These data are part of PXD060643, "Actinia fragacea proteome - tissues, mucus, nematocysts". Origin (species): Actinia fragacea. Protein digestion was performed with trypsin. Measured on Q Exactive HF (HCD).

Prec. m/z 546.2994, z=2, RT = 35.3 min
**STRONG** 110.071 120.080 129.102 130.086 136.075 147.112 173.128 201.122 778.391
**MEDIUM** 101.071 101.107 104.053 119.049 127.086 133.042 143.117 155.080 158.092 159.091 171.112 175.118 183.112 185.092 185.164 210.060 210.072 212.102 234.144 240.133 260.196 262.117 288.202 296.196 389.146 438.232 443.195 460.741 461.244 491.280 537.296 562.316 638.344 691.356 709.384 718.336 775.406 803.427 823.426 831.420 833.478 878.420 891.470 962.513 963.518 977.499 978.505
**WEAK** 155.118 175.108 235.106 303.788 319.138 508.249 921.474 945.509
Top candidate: LSLSEASSGLK (99%)
Modified residues: none
Chemical formula: C46H82N12O18
Calculated mass: 1090.5870 Da
Precursor mass error: -2.5 ppm
Intensity explained: 40%
Backbone bonds with an ion: 8 of 10
Precursor neutral mass: 1090.584 Da
Cleavage: one end was not made by the enzyme
Ions assigned: y1+ 147.112; y2+ 260.196; y5+ 491.280; y6+ 562.316; y7+ 691.356; y8+ 778.391; y9+ 891.470; y10+ 978.505; b2+ 201.122; y1-H2O+ 129.102; y1-NH3+ 130.086; b2-H2O+ 183.112; b3-H2O+ 296.196; a2+ 173.128; precursor-H2O++ 537.296; imm K 101.107